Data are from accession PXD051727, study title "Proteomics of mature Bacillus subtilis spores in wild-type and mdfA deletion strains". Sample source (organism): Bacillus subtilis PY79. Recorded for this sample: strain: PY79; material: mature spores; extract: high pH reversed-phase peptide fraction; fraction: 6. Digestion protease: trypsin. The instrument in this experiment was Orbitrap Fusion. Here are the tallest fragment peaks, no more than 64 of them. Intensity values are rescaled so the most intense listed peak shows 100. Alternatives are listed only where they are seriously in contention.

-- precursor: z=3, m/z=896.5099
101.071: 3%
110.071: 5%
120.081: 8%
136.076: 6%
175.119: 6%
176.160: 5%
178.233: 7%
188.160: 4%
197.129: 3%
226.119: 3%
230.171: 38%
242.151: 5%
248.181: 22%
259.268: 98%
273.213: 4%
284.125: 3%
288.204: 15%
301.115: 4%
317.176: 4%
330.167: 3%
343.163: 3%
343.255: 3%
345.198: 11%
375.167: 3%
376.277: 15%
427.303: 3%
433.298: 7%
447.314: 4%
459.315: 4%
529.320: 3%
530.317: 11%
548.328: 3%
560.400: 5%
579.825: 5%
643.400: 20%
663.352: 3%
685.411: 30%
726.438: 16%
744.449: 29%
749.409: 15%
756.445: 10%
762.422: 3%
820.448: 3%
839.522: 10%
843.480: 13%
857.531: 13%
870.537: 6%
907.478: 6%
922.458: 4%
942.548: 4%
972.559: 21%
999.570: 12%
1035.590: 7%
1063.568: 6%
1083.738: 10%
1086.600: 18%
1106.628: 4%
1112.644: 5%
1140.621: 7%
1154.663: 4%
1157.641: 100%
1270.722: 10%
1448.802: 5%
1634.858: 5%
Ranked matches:
* [TMT6plex]-ATQITLN[Deamidated]NALQLIGVSAPEK[TMT6plex]M[Oxidation] (95%)
Mods: a TMT 6/10/11-plex tag on the N-terminus, deamidation on N7, a TMT 6/10/11-plex tag on K20 and oxidation on M21
Theoretical neutral mass: 2686.4981 Da
Error: +3.6 ppm
Explained intensity: 58%
Backbone bonds with an ion: 12 of 20
Source protein: Arginine--tRNA ligase (argS, P46906)
Protein's organism: Bacillus subtilis
Observed mass: 2686.508 Da
Fragment ions:
101.071: 3% (imm Q)
110.071: 5% (unknown)
120.081: 8% (unknown)
136.076: 6% (unknown)
175.119: 6% (unknown)
176.160: 5% (unknown)
178.233: 7% (unknown)
188.160: 4% (unknown)
197.129: 3% (unknown)
226.119: 3% (unknown)
230.171: 38% (whole tag)
242.151: 5% (internal-QI)
248.181: 22% (unknown)
259.268: 98% (unknown)
273.213: 4% (a(1))
284.125: 3% (unknown)
288.204: 15% (unknown)
301.115: 4% (internal-N[Deamidated]NA)
317.176: 4% (unknown)
330.167: 3% (internal-TLN[Deamidated])
343.163: 3% (internal-LN[Deamidated]N)
343.255: 3% (unknown)
345.198: 11% (unknown)
375.167: 3% (unknown)
376.277: 15% (unknown)
427.303: 3% (unknown)
433.298: 7% (unknown)
447.314: 4% (unknown)
459.315: 4% (y(2)-CH4SO)
529.320: 3% (unknown)
530.317: 11% (b(3))
548.328: 3% (unknown)
560.400: 5% (unknown)
579.825: 5% (y(9)-H2O 2+)
643.400: 20% (b(4))
663.352: 3% (unknown)
685.411: 30% (y(4)-CH4SO)
726.438: 16% (b(5)-H2O)
744.449: 29% (b(5))
749.409: 15% (y(4))
756.445: 10% (y(5)-CH4SO)
762.422: 3% (unknown)
820.448: 3% (y(5))
839.522: 10% (b(6)-H2O)
843.480: 13% (y(6)-CH4SO)
857.531: 13% (b(6))
870.537: 6% (unknown)
907.478: 6% (y(6))
922.458: 4% (unknown)
942.548: 4% (y(7)-CH4SO)
972.559: 21% (b(7))
999.570: 12% (y(8)-CH4SO)
1035.590: 7% (unknown)
1063.568: 6% (y(8))
1083.738: 10% (unknown)
1086.600: 18% (b(8))
1106.628: 4% (unknown)
1112.644: 5% (unknown)
1140.621: 7% (b(9)-NH3)
1154.663: 4% (unknown)
1157.641: 100% (b(9))
1270.722: 10% (b(10))
1448.802: 5% (unknown)
1634.858: 5% (unknown)